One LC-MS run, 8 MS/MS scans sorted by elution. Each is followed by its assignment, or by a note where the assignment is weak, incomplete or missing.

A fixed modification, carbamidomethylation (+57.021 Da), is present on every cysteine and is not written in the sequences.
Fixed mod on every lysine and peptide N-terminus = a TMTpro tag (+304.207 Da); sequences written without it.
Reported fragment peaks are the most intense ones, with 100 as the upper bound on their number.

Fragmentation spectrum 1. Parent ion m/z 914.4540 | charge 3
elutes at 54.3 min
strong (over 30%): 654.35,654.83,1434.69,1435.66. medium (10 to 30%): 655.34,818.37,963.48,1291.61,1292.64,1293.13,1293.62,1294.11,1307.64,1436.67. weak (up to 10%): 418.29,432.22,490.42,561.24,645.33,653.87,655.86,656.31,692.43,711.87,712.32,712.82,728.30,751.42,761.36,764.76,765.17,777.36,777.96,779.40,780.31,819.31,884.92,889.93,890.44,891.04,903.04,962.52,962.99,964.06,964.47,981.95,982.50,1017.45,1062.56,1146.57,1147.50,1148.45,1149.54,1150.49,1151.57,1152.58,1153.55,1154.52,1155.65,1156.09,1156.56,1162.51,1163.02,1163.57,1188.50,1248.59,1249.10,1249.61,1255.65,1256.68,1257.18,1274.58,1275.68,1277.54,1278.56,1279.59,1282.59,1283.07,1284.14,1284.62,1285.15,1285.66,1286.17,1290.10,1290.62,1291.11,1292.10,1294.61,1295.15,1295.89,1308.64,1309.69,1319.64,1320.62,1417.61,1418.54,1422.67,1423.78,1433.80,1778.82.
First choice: LCNSPSPQMN(deam)GKPCEGEAR [firm, 99%]
Formula: C100[13C]14H187N29[15N]4O38S3
Explained intensity: 53%
Backbone bonds with an ion: 12 of 18
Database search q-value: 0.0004
Precursor neutral mass: 2740.340 Da
Peak labels: 418.29 b1, 432.22 y4, 561.24 y5, 654.35 y9^2, 692.43 b3, 711.87 y10^2, 779.40 b4, 780.31 b4 isotope, 818.37 y7, 819.31 y7 isotope, 889.93 y13^2, 962.52 b12^2, 963.48 b6, 981.95 y15^2, 1146.57 b15-H2O^2, 1155.65 b15^2, 1162.51 y18^2, 1188.50 b8, 1248.59 b17^2, 1284.14 b18^2, 1290.62 y9-NH3, 1291.61 a9, 1307.64 y9, 1308.64 y9 isotope, 1319.64 b9, 1320.62 b9 isotope, 1417.61 b10-NH3, 1418.54 b10-NH3 isotope, 1422.67 y10, 1423.78 y10 isotope, 1434.69 b10, 1435.66 b10 isotope, 1778.82 y13

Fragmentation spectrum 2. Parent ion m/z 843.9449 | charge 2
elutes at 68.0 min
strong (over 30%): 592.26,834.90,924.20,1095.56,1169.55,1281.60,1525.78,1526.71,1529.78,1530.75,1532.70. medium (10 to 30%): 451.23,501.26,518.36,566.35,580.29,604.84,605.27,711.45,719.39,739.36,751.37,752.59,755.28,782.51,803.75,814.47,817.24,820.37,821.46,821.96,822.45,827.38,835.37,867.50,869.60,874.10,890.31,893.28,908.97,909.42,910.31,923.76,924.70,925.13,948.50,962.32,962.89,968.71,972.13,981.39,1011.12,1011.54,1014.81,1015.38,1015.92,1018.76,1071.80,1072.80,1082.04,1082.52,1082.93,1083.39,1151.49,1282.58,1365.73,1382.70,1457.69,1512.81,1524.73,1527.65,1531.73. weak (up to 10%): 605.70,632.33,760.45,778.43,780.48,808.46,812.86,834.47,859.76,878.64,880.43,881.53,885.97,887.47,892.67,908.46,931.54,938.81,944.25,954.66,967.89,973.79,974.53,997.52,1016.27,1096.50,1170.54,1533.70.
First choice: TGEFQTSNPVFR [firm, 99%]
Formula: C69[13C]7H116N18[15N]2O23
Explained intensity: 24%
Backbone bonds with an ion: 9 of 11
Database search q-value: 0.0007
Precursor neutral mass: 1685.875 Da
Cleavage: one end was not made by the enzyme
Peak labels: 501.26 y4-NH3, 518.36 y4, 592.26 b3, 632.33 y5, 711.45 a4, 719.39 y6, 739.36 b4, 820.37 y7, 834.90 precursor-H2O^2, 867.50 b5, 931.54 y8-NH3, 948.50 y8, 1095.56 y9, 1096.50 y9 isotope, 1169.55 b8, 1170.54 b8 isotope, 1281.60 y11, 1282.58 y11 isotope, 1365.73 b10, 1512.81 b11

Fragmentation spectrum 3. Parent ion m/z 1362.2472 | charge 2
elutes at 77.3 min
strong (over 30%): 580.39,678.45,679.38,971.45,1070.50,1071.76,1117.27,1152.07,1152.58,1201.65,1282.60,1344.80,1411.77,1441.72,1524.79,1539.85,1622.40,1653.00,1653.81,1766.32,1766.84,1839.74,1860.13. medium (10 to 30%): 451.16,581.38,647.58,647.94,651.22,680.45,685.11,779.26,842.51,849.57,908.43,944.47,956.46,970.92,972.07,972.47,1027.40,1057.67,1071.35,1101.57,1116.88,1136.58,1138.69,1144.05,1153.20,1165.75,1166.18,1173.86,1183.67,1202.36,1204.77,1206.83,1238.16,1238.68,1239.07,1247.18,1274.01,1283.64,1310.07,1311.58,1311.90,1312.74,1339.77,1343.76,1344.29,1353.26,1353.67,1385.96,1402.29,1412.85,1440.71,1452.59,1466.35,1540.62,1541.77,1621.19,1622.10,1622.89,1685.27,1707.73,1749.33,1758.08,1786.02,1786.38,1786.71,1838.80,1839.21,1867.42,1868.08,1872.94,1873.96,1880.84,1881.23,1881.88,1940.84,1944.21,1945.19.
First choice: DTEEAKEQINNYVEK as its M+1 isotope [firm, 99%]
Formula: C100[13C]21H195N23[15N]6O40
Explained intensity: 37%
Backbone bonds with an ion: 13 of 14
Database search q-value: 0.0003
Precursor neutral mass: 2722.480 Da (M+1 peak)
Peak labels: 451.16 y1, 580.39 y2, 679.38 y3, 680.45 y3 isotope, 779.26 b4, 842.51 y4, 956.46 y5, 1070.50 y6, 1071.35 y6 isotope, 1101.57 y13^2, 1152.58 y14^2, 1183.67 y7, 1282.60 b6, 1283.64 b6 isotope, 1311.58 y8, 1411.77 b7, 1412.85 b7 isotope, 1440.71 y9, 1539.85 b8, 1653.00 b9, 1653.81 b9 isotope, 1766.84 b10, 1872.94 y10, 1873.96 y10 isotope, 1880.84 b11, 1944.21 y11, 1945.19 y11 isotope

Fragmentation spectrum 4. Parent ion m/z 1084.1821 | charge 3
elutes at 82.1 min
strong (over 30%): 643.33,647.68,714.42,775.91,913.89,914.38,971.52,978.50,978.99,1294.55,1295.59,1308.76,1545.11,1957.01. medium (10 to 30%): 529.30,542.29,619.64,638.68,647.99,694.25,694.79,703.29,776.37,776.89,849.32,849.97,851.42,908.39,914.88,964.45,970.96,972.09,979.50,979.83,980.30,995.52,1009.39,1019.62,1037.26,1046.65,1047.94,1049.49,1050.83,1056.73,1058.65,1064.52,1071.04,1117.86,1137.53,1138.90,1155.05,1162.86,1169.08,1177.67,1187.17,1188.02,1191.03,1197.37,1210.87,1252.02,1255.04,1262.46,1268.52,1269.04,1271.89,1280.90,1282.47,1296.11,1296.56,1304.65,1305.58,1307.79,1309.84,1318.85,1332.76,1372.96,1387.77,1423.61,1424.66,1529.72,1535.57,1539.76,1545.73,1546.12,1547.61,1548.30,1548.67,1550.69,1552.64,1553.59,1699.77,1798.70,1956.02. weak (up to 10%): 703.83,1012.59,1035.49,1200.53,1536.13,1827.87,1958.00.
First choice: AERPSFYTMYFEEPDSSGHAGGPVSAR as its M+1 isotope [firm, 99%]
Formula: C137[13C]7H210N36[15N]2O46S
Explained intensity: 40%
Backbone bonds with an ion: 13 of 26
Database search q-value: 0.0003
Precursor neutral mass: 3249.524 Da (M+1 peak)
Peak labels: 529.30 y5, 643.33 y7, 647.68 y14^2, 714.42 y8, 775.91 b10^2, 851.42 y9, 908.39 y10, 913.89 b12^2, 978.50 b13^2, 995.52 y11, 1047.94 y20^2, 1064.52 y12-H2O, 1137.53 b7-H2O, 1191.03 b18-H2O^2, 1200.53 b18^2, 1268.52 b19^2, 1294.55 y14, 1295.59 y14 isotope, 1332.76 b21^2, 1387.77 b9, 1423.61 y15, 1424.66 y15 isotope, 1550.69 b10, 1552.64 y16, 1553.59 y16 isotope, 1699.77 y17, 1956.02 b13, 1957.01 b13 isotope

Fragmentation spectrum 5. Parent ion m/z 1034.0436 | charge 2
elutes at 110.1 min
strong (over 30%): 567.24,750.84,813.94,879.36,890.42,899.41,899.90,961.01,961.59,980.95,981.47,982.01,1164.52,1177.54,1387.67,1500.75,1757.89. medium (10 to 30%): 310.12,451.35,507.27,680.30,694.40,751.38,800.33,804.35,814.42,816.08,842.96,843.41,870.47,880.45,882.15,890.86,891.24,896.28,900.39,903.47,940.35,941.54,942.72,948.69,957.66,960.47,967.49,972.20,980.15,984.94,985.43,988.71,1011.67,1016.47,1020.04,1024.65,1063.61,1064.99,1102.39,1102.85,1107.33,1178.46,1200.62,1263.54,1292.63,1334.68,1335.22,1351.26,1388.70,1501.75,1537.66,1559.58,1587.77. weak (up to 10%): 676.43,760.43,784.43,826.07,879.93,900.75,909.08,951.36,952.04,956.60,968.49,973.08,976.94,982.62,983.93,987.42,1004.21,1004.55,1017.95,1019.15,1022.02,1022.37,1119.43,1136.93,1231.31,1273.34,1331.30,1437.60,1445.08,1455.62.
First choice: ELEQVCNPIISGLYQ [firm, 99%]
Formula: C85[13C]7H148N20[15N]2O29S
Explained intensity: 32%
Backbone bonds with an ion: 9 of 14
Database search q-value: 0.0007
Precursor neutral mass: 2066.073 Da
Cleavage: one end was not made by the enzyme
Peak labels: 310.12 y2, 567.24 y5, 676.43 b3, 680.30 y6, 804.35 b4, 890.42 y8, 903.47 b5, 987.42 y9-NH3, 1004.55 y9, 1063.61 b6, 1164.52 y10, 1177.54 b7, 1178.46 b7 isotope, 1263.54 y11, 1387.67 b9, 1388.70 b9 isotope, 1500.75 b10, 1501.75 b10 isotope, 1587.77 b11, 1757.89 b13

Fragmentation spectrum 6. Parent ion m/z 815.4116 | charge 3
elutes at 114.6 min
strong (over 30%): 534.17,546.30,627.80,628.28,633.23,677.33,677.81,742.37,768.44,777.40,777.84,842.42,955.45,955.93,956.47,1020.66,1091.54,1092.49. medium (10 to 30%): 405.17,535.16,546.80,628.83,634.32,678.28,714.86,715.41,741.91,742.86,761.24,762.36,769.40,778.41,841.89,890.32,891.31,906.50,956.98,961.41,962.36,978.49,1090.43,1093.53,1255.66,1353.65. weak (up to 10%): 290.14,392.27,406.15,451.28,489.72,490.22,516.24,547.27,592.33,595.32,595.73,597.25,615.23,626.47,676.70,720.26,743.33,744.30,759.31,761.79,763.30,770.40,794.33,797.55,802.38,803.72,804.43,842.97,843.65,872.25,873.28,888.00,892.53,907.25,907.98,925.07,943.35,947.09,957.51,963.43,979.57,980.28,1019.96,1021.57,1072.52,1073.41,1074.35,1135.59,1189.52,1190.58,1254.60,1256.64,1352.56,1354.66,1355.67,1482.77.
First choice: QMGFPLIYVEAEQVEDDR as its M+1 isotope [tentative, 55%]; or Q(deam)MGFPLIYVEAEQVEDDR [speculative, 30%]
Precursor neutral mass: 2443.213 Da (M+1 peak)
Peak labels (best match): 290.14 y2, 405.17 y3, 406.15 y3 isotope, 516.24 y4-H2O, 534.17 y4, 535.16 y4 isotope, 595.32 y10^2, 615.23 y5-H2O, 627.80 b8^2, 633.23 y5, 676.70 y11^2, 677.81 b9^2, 742.37 b10^2, 744.30 y6-NH3, 761.24 y6, 768.44 b4 or b11-H2O^2, 777.84 b11^2, 842.42 b12^2, 872.25 y7-H2O, 890.32 y7, 891.31 y7 isotope, 943.35 y8-H2O, 955.93 b14^2, 961.41 y8, 962.36 y8 isotope, 978.49 b6, 979.57 b6 isotope, 1019.96 b15^2, 1073.41 y9-NH3, 1074.35 y9-NH3 isotope, 1090.43 y9, 1091.54 b7, 1092.49 b7 isotope, 1189.52 y10, 1190.58 y10 isotope, 1254.60 b8, 1352.56 y11, 1353.65 b9, 1354.66 b9 isotope, 1482.77 b10

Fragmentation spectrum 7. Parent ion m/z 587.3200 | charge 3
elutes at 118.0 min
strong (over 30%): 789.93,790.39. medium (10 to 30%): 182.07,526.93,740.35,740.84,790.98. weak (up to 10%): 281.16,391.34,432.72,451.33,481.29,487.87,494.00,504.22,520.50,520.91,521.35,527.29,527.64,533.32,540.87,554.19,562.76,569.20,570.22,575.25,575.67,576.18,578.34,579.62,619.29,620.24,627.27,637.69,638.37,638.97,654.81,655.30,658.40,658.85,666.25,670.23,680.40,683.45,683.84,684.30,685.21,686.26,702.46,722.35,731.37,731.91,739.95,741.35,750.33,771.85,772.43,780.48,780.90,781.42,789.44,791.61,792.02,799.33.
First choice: DIFTTQNELLVY [good, 90%]
Formula: C75[13C]7H127N15[15N]2O25
Explained intensity: 40%
Backbone bonds with an ion: 5 of 11
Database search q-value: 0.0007
Precursor neutral mass: 1758.938 Da
Cleavage: one end was not made by the enzyme
Peak labels: 182.07 y1, 281.16 y2, 680.40 b3, 683.84 b9^2, 731.37 b10-H2O^2, 740.35 b10^2, 780.90 b11-H2O^2, 781.42 b4, 789.93 b11^2

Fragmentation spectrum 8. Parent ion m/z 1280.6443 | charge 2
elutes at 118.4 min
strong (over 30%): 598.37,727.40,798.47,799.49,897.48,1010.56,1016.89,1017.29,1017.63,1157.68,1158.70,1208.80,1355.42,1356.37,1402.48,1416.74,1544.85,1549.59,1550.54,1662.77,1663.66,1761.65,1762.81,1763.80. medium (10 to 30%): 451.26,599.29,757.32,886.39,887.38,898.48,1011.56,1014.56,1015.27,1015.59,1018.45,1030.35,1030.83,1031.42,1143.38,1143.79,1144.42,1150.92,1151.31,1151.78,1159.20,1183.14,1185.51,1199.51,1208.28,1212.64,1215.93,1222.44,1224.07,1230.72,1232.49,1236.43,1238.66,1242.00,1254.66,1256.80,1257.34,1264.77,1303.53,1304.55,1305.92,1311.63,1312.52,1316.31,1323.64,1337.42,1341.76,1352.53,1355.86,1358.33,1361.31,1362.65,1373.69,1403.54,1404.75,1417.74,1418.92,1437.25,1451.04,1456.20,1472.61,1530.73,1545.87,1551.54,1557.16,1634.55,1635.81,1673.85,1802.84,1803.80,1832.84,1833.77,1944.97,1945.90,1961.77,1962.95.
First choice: CYEEEQCVFLVAEFK as its M+1 isotope [firm, 98%]
Formula: C103[13C]14H177N21[15N]4O34S2
Explained intensity: 50%
Backbone bonds with an ion: 12 of 14
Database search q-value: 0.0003
Precursor neutral mass: 2559.274 Da (M+1 peak)
Peak labels: 451.26 y1, 598.37 y2, 599.29 y2 isotope, 727.40 y3, 757.32 b3, 798.47 y4, 799.49 y4 isotope, 886.39 b4, 897.48 y5, 898.48 y5 isotope, 1010.56 y6, 1011.56 y6 isotope, 1015.27 b5, 1143.38 b6, 1157.68 y7, 1158.70 y7 isotope, 1256.80 y8, 1303.53 b7, 1304.55 b7 isotope, 1402.48 b8, 1403.54 b8 isotope, 1416.74 y9, 1417.74 y9 isotope, 1544.85 y10, 1545.87 y10 isotope, 1549.59 b9, 1550.54 b9 isotope, 1662.77 b10, 1663.66 b10 isotope, 1673.85 y11, 1761.65 b11, 1762.81 b11 isotope, 1802.84 y12, 1803.80 y12 isotope, 1832.84 b12, 1833.77 b12 isotope, 1961.77 b13, 1962.95 b13 isotope

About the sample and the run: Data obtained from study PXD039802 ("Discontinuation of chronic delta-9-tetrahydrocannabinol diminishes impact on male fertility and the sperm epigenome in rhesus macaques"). Species: Macaca mulatta. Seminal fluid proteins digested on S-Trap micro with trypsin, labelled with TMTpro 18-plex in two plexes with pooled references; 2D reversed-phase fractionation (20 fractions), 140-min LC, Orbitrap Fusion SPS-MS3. The protein sample was treated with trypsin for digestion. Measurements were performed with Orbitrap Fusion as the instrument. Low-resolution MS/MS; allow 0.5 m/z on fragment masses.